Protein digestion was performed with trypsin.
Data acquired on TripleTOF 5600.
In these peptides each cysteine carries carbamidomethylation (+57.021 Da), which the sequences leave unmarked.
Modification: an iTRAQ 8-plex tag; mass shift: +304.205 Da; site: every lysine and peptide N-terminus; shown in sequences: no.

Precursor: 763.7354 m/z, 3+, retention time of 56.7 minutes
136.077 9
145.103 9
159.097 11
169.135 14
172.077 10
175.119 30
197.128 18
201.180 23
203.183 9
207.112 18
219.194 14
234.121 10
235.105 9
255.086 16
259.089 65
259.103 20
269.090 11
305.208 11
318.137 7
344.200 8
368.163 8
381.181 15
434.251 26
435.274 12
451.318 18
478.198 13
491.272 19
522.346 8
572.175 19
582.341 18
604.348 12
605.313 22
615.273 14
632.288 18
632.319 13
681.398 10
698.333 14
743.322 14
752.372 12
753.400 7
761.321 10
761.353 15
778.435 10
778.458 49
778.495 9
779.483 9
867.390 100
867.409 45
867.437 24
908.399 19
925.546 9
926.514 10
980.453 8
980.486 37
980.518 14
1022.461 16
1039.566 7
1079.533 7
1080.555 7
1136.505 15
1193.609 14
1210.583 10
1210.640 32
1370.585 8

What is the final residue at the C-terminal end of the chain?
R = arginine.

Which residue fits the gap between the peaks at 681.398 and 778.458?
With a residue mass of 97.053, proline (P) matches the gap of 97.060.

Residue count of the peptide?
17 residues in total.

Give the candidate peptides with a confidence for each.
1) EGNFDLVGNNFPVFFIR | 99%

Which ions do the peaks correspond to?
y1 +R (175.119); y3 +FI (435.274); y4 +F (582.341); y5 +V (681.398); y6 +P (778.458); y7 +F (925.546); y8 +N (1039.566); y10 +GN (1210.640); b1 +E (434.251); b2 +G (491.272); b3 +N (605.313); b4 +F (752.372); b5 +D (867.409); b6 +L (980.486); y10-NH3 (1193.609); int. PVFFI (604.348); tag ion (305.208)

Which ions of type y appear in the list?
y1, y3, y4, y5, y6, y7, y8 and y10.

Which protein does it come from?
Catalase (Ahy_A08g037744, A0A445BRP0), residues 130 to 146.

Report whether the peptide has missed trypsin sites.
No missed sites.

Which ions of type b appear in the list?
b1, b2, b3, b4, b5 and b6.